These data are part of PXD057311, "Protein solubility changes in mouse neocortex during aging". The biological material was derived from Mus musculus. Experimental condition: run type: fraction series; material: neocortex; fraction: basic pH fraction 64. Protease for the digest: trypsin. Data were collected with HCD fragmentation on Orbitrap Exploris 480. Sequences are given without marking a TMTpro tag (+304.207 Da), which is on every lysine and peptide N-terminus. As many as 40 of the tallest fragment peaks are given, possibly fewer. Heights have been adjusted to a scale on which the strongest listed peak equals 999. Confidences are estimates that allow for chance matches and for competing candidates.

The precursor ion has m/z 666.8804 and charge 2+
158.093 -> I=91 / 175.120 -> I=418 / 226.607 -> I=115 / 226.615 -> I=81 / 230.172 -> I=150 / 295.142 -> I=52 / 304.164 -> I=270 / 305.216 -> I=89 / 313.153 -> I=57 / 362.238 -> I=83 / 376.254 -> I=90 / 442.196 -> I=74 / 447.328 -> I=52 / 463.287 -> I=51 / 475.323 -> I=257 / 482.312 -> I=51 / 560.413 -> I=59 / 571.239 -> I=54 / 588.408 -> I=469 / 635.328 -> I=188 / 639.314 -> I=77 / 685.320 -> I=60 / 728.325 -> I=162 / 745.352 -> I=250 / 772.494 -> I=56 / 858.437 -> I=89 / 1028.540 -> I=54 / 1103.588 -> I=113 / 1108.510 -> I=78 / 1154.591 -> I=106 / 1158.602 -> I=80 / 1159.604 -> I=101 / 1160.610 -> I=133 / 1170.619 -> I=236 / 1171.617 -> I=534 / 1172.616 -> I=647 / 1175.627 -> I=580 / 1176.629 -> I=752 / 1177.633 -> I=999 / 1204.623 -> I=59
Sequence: GLLPSQEER
Match confidence: confident, 99%
Mods: only the fixed ones; Chemical formula: C51[13C]7H98N14[15N]2O19; Theoretical neutral mass: 1331.7370 Da; Mass error: +7.0 ppm; Share of listed intensity explained: 33%; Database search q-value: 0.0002; Precursor neutral mass: 1331.746 Da
Labelled peaks: 158.093 y1-NH3; 175.120 y1; 295.142 internal-PSQ-H2O; 304.164 y2; 305.216 tag ion; 313.153 internal-PSQ; 362.238 b1; 442.196 internal-PSQE; 447.328 a2; 475.323 b2; 560.413 a3; 571.239 internal-PSQEE; 588.408 b3; 728.325 y6-NH3; 745.352 y6; 772.494 b5; 858.437 y7